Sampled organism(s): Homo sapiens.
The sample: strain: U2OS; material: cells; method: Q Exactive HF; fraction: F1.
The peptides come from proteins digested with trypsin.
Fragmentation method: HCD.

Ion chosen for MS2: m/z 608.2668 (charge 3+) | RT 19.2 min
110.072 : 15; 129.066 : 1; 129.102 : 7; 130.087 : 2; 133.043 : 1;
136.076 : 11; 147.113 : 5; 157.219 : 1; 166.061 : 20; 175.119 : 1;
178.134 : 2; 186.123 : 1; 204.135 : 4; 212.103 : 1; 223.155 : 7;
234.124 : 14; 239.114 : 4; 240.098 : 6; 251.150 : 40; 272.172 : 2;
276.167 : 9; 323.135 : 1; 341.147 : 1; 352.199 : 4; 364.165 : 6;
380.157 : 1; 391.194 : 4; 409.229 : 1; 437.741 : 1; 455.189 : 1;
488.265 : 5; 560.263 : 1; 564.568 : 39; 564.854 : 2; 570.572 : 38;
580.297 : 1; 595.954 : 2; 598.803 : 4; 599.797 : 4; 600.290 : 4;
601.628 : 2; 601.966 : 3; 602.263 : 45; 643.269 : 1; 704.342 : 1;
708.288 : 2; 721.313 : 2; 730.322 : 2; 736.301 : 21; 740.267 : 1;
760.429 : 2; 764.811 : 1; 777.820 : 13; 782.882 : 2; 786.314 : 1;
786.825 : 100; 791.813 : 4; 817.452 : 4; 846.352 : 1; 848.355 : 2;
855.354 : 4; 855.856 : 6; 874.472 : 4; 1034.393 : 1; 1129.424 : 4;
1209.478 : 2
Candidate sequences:
* LHTGERPYEC[Carbamidomethyl]SEC[Carbamidomethyl]GK - medium
* IHTGERPYEC[Carbamidomethyl]SEC[Carbamidomethyl]GK - very low
Precursor neutral mass: 1821.779 Da
Marked peaks under the best match: 147.113 y1+, 204.135 y2+, 364.165 y3+, 740.267 y6+, 1129.424 y9+, 643.269 y10++, 736.301 y12++, 786.825 y13++, 855.354 y14++, 570.572 y14+++, 251.150 b2+, 352.199 b3+, 730.322 b12++, 129.102 y1-H2O+, 130.087 y1-NH3+, 186.123 y2-H2O+, 777.820 y13-H2O++, 846.352 y14-H2O++, 721.313 b12-H2O++, 223.155 a2+, 602.263 precursor-H2O+++, 239.114 int(HT), 110.072 Imm-H, 133.043 Imm-C(cam), 136.076 Imm-Y, 855.856 y14++ isotope